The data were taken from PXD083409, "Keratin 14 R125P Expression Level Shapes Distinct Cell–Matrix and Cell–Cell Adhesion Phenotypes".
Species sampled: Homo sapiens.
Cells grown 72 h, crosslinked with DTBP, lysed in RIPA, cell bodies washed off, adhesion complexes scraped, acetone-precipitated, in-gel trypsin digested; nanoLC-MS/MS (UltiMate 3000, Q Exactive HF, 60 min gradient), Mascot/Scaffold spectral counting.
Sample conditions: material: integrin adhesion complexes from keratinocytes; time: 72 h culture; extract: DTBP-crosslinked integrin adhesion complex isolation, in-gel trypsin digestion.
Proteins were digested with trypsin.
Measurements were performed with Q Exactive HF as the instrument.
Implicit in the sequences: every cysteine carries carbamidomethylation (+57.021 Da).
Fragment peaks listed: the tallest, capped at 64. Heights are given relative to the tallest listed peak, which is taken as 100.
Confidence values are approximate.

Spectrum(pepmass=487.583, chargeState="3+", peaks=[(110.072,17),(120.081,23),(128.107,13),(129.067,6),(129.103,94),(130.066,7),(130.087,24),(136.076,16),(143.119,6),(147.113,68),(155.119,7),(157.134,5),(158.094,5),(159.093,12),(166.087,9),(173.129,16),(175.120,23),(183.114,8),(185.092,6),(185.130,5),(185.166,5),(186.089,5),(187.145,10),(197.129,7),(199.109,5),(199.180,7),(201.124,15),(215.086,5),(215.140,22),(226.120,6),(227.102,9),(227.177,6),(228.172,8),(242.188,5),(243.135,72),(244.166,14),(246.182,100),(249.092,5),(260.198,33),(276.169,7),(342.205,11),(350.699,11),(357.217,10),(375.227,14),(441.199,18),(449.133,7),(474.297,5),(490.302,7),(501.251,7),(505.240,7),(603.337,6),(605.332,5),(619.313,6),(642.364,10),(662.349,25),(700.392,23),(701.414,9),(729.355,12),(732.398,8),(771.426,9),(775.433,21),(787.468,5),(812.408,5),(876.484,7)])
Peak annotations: 147.113: y1 +K; 260.198: y2 +I; 375.227: y3 +D; 474.297: y4 +V; 603.337: y5 +E; 700.392: y6 +P; 350.699: y6++; 771.426: y7 +A; 449.133: b4; 129.103: y1-H2O; 130.087: y1-NH3; 242.188: y2-H2O; 357.217: y3-H2O; 249.092: a2; 441.199: int. PEVD
Ranked matches:
* M[Oxidation]EGDLKAPEVDIK [99%]
Mods: oxidation on M1; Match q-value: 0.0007; Protein match: Neuroblast differentiation-associated protein AHNAK (AHNAK, Q09666); Location: 4026-4038; Measured neutral mass: 1459.727 Da; Residues the ladder does not order: M1-D4, L5-K6